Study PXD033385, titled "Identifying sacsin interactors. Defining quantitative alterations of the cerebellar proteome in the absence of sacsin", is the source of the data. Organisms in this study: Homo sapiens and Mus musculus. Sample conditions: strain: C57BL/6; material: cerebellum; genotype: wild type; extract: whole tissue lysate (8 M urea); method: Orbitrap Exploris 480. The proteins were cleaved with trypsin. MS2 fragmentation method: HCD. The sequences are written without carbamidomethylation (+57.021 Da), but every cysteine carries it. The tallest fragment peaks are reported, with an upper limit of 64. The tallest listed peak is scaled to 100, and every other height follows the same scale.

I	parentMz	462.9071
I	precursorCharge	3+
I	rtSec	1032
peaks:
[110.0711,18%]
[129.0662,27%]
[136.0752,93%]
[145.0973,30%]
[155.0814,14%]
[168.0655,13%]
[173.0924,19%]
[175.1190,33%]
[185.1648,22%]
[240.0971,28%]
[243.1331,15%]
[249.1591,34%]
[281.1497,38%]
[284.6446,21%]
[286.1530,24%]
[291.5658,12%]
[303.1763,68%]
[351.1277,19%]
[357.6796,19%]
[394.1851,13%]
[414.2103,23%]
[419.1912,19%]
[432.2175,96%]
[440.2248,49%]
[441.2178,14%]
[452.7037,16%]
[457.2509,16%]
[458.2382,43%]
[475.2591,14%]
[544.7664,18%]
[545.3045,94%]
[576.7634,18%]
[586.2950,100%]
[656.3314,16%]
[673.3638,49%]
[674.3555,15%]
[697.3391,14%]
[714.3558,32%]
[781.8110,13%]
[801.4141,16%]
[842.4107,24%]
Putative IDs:
#1 ERTAQQQLEQR, probability 0.99
Mods: none
Theoretical neutral mass: 1385.7011 Da
Intensity explained: 66%
Bonds covered: 8 of 10
From protein: Ermin (Ermn, Q5EBJ4)
Protein positions: 132-142
Organism: Mus musculus
Measured neutral mass: 1385.699 Da
Interpreted peaks:
  175.1190 y1
  303.1763 y2
  432.2175 y3
  545.3045 y4
  673.3638 y5
  801.4141 y6
  286.1530 b2
  458.2382 b4
  586.2950 b5
  714.3558 b6
  357.6796 b6++
  842.4107 b7
  414.2103 y3-H2O
  656.3314 y5-NH3
  440.2248 b4-H2O
  441.2178 b4-NH3
  284.6446 b5-H2O++
  697.3391 b6-NH3
  145.0973 int. TA-CO
  155.0814 int. TA-H2O
  173.0924 int. TA
  243.1331 int. LE
  457.2509 int. RTAQ